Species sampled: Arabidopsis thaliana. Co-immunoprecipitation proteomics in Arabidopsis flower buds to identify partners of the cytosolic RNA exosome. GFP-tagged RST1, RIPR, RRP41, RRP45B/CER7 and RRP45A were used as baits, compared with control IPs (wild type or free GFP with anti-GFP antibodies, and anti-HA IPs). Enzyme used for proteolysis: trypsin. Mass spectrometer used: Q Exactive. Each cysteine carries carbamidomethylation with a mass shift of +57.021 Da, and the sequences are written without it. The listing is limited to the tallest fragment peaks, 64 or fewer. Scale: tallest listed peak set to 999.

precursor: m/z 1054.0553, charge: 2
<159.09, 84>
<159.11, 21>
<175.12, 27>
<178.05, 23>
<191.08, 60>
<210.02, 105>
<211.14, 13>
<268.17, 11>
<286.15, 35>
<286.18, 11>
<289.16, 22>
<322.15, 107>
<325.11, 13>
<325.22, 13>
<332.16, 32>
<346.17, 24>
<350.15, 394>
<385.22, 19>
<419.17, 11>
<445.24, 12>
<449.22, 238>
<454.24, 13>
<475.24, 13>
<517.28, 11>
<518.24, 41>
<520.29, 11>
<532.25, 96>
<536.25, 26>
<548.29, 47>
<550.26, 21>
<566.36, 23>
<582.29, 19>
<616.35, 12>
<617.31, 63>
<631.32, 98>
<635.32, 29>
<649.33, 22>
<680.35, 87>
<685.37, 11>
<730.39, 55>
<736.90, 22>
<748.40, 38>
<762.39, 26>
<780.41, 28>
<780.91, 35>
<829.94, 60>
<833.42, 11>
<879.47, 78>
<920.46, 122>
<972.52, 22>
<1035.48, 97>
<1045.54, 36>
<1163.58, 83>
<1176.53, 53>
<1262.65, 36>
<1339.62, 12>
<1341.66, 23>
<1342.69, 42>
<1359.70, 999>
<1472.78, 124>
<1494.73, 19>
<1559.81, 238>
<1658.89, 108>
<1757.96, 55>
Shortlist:
1. YWVVSLPVKDSASSLWNR | 99%
Formula: C98H147N25O27
Calculated mass: 2106.0898 Da
Error: +3.0 ppm
Bonds covered: 15 of 17
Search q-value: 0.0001
Protein match: V-type proton ATPase subunit C (VHA-C, Q9SDS7)
Location: 5-22
Observed mass: 2106.096 Da
Assignments:
mz,ion
159.09,W immonium
175.12,y1
211.14,int LP
286.15,int WV
289.16,y2
322.15,a2
325.22,int PVK
350.15,b2
385.22,int WVV
449.22,b3
475.24,y3
520.29,a4
548.29,b4
582.29,y10^2+
617.31,b5-H2O
635.32,b5
680.35,y12^2+
730.39,b6-H2O
736.90,y13^2+
748.40,b6
762.39,y6
780.41,y14^2+
780.91,y14^2+ isotope
829.94,y15^2+
833.42,y7
879.47,y16^2+
920.46,y8
972.52,y17^2+
1035.48,y9
1045.54,parent-NH3^2+
1163.58,y10
1262.65,y11
1359.70,y12
1472.78,y13
1559.81,y14
1658.89,y15
1757.96,y16